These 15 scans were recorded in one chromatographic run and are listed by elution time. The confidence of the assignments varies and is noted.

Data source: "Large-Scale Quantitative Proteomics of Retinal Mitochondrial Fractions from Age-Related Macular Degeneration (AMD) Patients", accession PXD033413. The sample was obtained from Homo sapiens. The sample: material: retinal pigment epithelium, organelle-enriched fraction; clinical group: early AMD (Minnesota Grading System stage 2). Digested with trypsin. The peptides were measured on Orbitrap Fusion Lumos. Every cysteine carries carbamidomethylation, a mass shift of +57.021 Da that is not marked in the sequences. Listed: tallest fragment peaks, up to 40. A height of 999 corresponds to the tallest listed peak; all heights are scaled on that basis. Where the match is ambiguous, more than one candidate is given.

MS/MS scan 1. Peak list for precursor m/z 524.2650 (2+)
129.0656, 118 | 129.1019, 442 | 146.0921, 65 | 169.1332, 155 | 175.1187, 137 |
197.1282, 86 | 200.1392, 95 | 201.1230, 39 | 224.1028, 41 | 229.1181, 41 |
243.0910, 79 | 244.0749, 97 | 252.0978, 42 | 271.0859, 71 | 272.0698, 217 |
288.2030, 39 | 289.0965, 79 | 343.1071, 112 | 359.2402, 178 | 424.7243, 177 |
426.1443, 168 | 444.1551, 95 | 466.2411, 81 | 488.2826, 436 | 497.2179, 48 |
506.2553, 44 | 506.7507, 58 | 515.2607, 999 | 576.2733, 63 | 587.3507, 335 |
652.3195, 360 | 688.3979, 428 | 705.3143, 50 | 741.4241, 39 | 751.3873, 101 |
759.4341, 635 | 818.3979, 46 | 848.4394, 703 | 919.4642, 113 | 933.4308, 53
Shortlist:
#1 QCATVEALR [99%]
Molecular formula: C42H74N14O15S
Bond coverage: 8 of 8
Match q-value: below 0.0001
Protein match: 5,6-dihydroxyindole-2-carboxylic acid oxidase (TYRP1, P17643)
Ion assignments: 515.2607 [parent-H2O(2+)], 759.4341 [y7], 488.2826 [y4], 688.3979 [y6], 587.3507 [y5], 272.0698 [b2-NH3], 359.2402 [y3], 175.1187 [y1], 919.4642 [y8], 343.1071 [b3-NH3], 444.1551 [b4-NH3], 289.0965 [b2], 271.0859 [b2-H2O], 741.4241 [y7-H2O], 201.1230 [int. TV], 288.2030 [y2]
Another precursor seems to contribute: IDLETGENR (2+, m/z 523.76): 229.1181 [b2], 576.2733 [y5], 705.3143 [y6], 818.3979 [y7], 933.4308 [y8]

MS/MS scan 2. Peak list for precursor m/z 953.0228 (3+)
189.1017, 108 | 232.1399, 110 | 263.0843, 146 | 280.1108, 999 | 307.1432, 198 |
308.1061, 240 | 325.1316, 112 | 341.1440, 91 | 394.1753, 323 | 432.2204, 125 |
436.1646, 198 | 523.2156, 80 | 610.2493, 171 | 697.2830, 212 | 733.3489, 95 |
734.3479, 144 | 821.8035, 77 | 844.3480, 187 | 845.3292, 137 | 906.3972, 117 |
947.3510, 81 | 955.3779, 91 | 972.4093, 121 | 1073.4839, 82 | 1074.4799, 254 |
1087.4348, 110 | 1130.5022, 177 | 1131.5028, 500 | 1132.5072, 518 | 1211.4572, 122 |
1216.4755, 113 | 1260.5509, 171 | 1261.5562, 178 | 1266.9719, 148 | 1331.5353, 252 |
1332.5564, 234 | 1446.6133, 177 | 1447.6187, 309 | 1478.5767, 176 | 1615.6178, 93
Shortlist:
#1 CFQCDENKCHFDEDQFSSESCK [99%]
Molecular formula: C115H165N33O45S4
Bond coverage: 13 of 21
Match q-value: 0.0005
Protein match: Integrin beta-8 (ITGB8, P26012)
Ion assignments: 280.1108 [a2], 394.1753 [y3], 308.1061 [b2], 697.2830 [y6], 307.1432 [y2], 436.1646 [b3], 844.3480 [y7], 1478.5767 [y12], 610.2493 [y5], 1211.4572 [y19(2+)], 972.4093 [y8], 1216.4755 [y10], 1087.4348 [y9], 1615.6178 [y13], 955.3779 [y8-NH3], 947.3510 [parent-NH3(3+)], 523.2156 [y4]
Another precursor seems to contribute: VGDSVDAEGPAGDSVDAEGR (2+, m/z 951.92): 232.1399 [y2], 432.2204 [y4], 733.3489 [y7], 1073.4839 [y11], 1130.5022 [y12]

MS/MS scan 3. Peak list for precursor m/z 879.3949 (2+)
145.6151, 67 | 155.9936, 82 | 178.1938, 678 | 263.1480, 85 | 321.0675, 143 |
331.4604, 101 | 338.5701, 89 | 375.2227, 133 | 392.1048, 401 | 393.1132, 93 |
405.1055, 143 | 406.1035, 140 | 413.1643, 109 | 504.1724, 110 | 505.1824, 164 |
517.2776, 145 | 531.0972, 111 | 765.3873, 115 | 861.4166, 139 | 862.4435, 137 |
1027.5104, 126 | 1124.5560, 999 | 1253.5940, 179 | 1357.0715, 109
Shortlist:
#1 CCALEPSLHGACNIR [90%]
Molecular formula: C70H116N24O23S3
Bond coverage: 5 of 14
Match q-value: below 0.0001
Protein match: D-aspartate oxidase (DDO, Q99489)
Ion assignments: 1124.5560 [y10], 392.1048 [b3], 1253.5940 [y11], 505.1824 [b4], 321.0675 [b2], 1027.5104 [y9]

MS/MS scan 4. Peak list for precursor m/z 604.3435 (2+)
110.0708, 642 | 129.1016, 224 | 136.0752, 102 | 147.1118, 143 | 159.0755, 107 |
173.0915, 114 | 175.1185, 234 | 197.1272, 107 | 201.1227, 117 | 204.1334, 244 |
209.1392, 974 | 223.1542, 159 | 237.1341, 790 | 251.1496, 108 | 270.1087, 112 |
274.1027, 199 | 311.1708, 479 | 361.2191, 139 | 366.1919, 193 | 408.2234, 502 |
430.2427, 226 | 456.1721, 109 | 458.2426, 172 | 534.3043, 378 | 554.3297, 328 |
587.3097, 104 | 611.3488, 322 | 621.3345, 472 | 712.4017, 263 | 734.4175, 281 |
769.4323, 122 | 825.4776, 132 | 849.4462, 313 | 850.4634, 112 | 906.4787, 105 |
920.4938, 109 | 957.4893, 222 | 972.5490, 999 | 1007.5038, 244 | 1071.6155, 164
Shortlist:
#1 KTFPFLEGLR [90%]
Molecular formula: C58H90N14O14
Bond coverage: 3 of 9
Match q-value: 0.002
Ion assignments: 311.1708 [b5(2+)], 621.3345 [b5], 734.4175 [b6], 175.1185 [y1]
Another precursor seems to contribute: HVFLTGPPGVGK (2+, m/z 604.84): 147.1118 [y1], 204.1334 [y2], 237.1341 [b2], 611.3488 [y7], 825.4776 [y9], 906.4787 [b9], 972.5490 [y10], 1071.6155 [y11]

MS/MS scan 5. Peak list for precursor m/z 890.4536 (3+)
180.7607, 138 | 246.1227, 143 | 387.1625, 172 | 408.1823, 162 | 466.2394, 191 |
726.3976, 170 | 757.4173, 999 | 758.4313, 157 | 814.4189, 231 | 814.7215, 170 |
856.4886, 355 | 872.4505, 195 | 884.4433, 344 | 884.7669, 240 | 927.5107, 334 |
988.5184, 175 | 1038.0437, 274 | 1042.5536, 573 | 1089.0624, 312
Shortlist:
#1 LDAGHTVYQVSQAEKDAVPEEVKR [90%]
Molecular formula: C115H185N33O40
Bond coverage: 6 of 23
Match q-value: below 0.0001
Protein match: von Willebrand factor A domain-containing protein 8 (VWA8, A3KMH1)
Ion assignments: 757.4173 [y6], 1042.5536 [y9], 856.4886 [y7], 884.4433 [parent-H2O(3+)], 927.5107 [y8], 1038.0437 [y18(2+)], 884.7669 [parent-NH3(3+)], 814.4189 [b15(2+)], 988.5184 [y17(2+)]

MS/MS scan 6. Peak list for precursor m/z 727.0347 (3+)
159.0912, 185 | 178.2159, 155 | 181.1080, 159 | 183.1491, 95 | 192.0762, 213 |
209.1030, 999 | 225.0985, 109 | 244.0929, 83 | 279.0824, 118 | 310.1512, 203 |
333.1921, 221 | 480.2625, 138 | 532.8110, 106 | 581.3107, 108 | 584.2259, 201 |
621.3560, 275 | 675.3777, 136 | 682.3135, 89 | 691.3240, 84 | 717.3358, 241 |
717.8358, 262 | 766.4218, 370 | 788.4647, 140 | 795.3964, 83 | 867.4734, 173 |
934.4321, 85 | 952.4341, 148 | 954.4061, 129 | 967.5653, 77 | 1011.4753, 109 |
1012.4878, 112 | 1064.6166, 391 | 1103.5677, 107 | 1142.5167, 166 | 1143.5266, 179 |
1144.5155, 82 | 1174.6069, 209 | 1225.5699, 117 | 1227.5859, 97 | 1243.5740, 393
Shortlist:
#1 SHQACPITGYPTEVQHLIK [90%]
Molecular formula: C96H151N27O29S
Bond coverage: 5 of 18
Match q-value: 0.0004
Protein match: Peroxisome assembly protein 12 (PEX12, O00623)
Ion assignments: 1064.6166 [y9], 584.2259 [b5], 952.4341 [b9], 225.0985 [b2], 532.8110 [y9(2+)], 934.4321 [b9-H2O], 967.5653 [y8]
Another precursor seems to contribute: AHTMTDDVTFWK (2+, m/z 726.33): 209.1030 [b2], 310.1512 [b3], 333.1921 [y2], 480.2625 [y3], 581.3107 [y4], 1011.4753 [y8], 1142.5167 [y9], 1243.5740 [y10]

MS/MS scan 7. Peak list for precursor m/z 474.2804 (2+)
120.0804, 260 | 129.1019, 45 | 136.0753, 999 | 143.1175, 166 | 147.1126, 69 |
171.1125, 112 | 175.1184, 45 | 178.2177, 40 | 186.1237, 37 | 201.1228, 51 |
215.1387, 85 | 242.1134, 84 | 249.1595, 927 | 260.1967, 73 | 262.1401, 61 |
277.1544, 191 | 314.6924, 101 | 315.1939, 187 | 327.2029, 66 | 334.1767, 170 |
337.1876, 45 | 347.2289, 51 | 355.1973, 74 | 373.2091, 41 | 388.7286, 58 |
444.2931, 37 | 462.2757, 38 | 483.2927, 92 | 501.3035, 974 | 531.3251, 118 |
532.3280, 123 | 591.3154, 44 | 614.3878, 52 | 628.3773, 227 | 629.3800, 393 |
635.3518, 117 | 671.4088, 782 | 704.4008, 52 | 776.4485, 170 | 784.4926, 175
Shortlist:
#1 YLGLPGSLK [99%]
Molecular formula: C45H74N10O12
Bond coverage: 7 of 8
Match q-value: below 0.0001
Protein match: Mannosyl-oligosaccharide glucosidase (MOGS, Q13724)
Ion assignments: 136.0753 [imm. Y], 501.3035 [y5], 249.1595 [a2], 671.4088 [y7], 277.1544 [b2], 784.4926 [y8], 334.1767 [b3], 143.1175 [int. LG-CO], 171.1125 [int. LG], 483.2927 [y5-H2O], 242.1134 [int. PGS], 355.1973 [int. LPGS], 260.1967 [y2], 147.1126 [y1], 327.2029 [y7-H2O(2+)], 614.3878 [y6], 347.2289 [y3], 201.1228 [int. SL], 129.1019 [y1-H2O]

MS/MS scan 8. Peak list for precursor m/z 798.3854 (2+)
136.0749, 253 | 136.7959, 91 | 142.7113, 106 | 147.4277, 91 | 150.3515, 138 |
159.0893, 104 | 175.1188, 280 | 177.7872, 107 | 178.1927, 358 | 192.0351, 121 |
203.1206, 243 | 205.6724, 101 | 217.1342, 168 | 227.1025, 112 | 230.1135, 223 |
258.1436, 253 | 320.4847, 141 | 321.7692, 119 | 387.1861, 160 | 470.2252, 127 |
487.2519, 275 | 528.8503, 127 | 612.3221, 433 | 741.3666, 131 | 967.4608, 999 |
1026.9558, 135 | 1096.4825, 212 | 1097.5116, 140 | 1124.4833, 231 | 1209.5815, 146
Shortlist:
#1 SGLELEPEEPPGWR [90%]
Molecular formula: C71H106N18O24
Bond coverage: 6 of 13
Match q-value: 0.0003
Protein match: Rho guanine nucleotide exchange factor 1 (ARHGEF1, Q92888)
Ion assignments: 967.4608 [y8], 612.3221 [y5], 175.1188 [y1], 258.1436 [b3], 387.1861 [b4], 1209.5815 [y10], 741.3666 [y6], 227.1025 [int. EP], 159.0893 [imm. W]

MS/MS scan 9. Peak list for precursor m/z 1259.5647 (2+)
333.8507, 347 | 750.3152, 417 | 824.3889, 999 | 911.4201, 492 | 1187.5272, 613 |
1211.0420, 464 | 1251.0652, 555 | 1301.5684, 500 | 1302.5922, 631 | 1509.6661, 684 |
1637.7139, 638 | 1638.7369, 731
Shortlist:
#1 AMTDTFTLQAHDQFSPFSSSSGR [60%]
Ion assignments: 824.3889 [y8], 1509.6661 [y14], 1637.7139 [y15], 1251.0652 [parent-NH3(2+)], 1301.5684 [y12], 911.4201 [y9], 750.3152 [b7-H2O]

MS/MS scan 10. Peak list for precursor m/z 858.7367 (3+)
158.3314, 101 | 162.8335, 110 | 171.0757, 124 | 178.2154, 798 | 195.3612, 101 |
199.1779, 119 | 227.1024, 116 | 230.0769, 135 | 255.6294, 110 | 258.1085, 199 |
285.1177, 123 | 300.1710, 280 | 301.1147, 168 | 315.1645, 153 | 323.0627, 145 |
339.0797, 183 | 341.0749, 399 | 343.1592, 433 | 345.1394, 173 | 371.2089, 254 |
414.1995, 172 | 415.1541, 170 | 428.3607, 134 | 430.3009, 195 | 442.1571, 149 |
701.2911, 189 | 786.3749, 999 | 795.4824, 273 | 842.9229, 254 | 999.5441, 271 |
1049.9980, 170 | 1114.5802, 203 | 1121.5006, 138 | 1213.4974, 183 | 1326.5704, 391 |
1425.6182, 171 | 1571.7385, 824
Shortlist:
#1 SSTSNANDIIPECADKYYDALVK [60%]
Ion assignments: 786.3749 [y13(2+)], 1571.7385 [y13], 343.1592 [int. NDI], 999.5441 [y8], 842.9229 [y14(2+)], 1114.5802 [y9], 258.1085 [b3-H2O], 430.3009 [y4], 701.2911 [int. PECADK], 345.1394 [b4-H2O], 414.1995 [int. ANDI], 415.1541 [int. NAND], 301.1147 [int. AND], 315.1645 [int. ADK]

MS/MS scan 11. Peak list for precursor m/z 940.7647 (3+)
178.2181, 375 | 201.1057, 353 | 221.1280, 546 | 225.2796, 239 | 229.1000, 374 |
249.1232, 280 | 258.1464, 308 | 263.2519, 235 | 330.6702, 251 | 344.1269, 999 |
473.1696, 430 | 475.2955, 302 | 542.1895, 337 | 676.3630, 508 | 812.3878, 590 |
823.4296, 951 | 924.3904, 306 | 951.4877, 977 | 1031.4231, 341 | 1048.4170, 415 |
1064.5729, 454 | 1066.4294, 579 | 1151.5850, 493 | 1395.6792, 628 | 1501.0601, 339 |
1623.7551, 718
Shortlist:
#1 TFTTNDSDTTIPMDESLQFNSSLQK [90%]
Molecular formula: C119H186N30O47S
Bond coverage: 7 of 24
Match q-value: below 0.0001
Protein match: Golgi SNAP receptor complex member 2 (GOSR2, O14653)
Ion assignments: 344.1269 [int. PMD], 951.4877 [y8], 823.4296 [y7], 1623.7551 [y14], 1395.6792 [y12], 812.3878 [y14(2+)], 1066.4294 [b10-H2O], 221.1280 [a2], 676.3630 [y6], 1064.5729 [y9], 473.1696 [int. PMDE], 229.1000 [int. PM], 201.1057 [int. PM-CO], 258.1464 [y2-NH3], 249.1232 [b2]

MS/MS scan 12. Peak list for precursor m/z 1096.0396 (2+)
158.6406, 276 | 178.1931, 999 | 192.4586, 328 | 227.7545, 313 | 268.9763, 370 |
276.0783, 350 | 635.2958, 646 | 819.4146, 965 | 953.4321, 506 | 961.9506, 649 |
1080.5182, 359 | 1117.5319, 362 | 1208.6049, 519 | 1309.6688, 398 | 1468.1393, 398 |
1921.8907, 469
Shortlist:
#1 GLVPNTDGQTFEIAISNQMR [90%]
Molecular formula: C93H151N27O32S
Bond coverage: 5 of 19
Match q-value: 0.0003
Protein match: Meckelin (TMEM67, Q5HYA8)
Ion assignments: 819.4146 [y7], 635.2958 [y5], 1208.6049 [y10], 1921.8907 [y17], 1309.6688 [y11]

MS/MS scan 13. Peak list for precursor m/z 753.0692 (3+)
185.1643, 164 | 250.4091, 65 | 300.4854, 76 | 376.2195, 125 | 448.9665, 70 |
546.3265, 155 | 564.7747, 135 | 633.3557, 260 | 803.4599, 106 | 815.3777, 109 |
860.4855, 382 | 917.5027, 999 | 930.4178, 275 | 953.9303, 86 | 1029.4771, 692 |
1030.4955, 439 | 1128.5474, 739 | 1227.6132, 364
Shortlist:
#1 ASIAGHMFDVVVIGGGISGLSAAK [90%]
Molecular formula: C100H165N27O30S
Bond coverage: 11 of 23
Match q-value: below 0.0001
Protein match: Amine oxidase [flavin-containing] A (MAOA, P21397)
Ion assignments: 917.5027 [y11], 1128.5474 [b11], 1029.4771 [b10], 860.4855 [y10], 1227.6132 [b12], 930.4178 [b9], 633.3557 [y7], 546.3265 [y6], 564.7747 [b11(2+)], 376.2195 [y4], 815.3777 [b8], 803.4599 [y9]

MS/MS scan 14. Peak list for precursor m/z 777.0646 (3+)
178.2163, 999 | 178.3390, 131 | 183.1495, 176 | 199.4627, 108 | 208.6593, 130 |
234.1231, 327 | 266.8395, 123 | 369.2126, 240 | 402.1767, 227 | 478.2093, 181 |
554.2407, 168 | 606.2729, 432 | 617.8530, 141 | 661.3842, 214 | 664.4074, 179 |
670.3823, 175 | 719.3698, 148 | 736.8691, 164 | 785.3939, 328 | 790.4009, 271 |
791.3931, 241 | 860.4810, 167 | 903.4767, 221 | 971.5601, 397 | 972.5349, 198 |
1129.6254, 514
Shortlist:
#1 NFSAIINPPQACILAIGASEDK [90%]
Molecular formula: C102H165N27O33S
Bond coverage: 7 of 21
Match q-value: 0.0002
Protein match: Dihydrolipoyllysine-residue acetyltransferase component of pyruvate dehydrogenase complex, mitochondrial (DLAT, P10515)
Ion assignments: 606.2729 [y6], 785.3939 [y15(2+)], 234.1231 [a2], 790.4009 [y8], 402.1767 [b4-H2O], 903.4767 [y9], 478.2093 [y4], 554.2407 [int. PPQAC], 736.8691 [y14(2+)], 719.3698 [y7]

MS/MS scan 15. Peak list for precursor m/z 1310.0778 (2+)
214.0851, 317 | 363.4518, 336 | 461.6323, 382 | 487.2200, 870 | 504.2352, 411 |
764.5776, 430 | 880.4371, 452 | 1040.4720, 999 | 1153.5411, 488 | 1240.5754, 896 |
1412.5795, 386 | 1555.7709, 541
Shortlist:
#1 (-17.03)-QFLDCSTTQSDLSLCEGFSEALK [60%]
Ion assignments: 1040.4720 [y9], 1240.5754 [y11], 487.2200 [b4], 1153.5411 [y10], 880.4371 [y8]